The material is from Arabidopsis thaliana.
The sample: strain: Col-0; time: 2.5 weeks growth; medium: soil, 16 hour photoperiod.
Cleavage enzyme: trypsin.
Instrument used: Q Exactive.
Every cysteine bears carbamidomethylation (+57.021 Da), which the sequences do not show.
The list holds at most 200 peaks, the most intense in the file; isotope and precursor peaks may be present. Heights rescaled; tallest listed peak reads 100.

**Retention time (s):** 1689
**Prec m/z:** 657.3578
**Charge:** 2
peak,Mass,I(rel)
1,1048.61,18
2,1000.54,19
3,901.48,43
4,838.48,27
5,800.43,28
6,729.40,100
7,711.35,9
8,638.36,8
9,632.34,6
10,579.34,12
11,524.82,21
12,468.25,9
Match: AIEVTAPGGGSLNK, good, 90%
PTMs: none
Monoisotopic mass: 1312.6987 Da
Error: +1.8 ppm
Matched intensity: 65%
Cleavages seen: 5 of 13
Observed mass: 1312.701 Da
Residues the ladder does not order: A1-E3, G8-K14
Fragment matches: y7 632.34, y8 729.40, y9 800.43, y10 901.48, y11 1000.54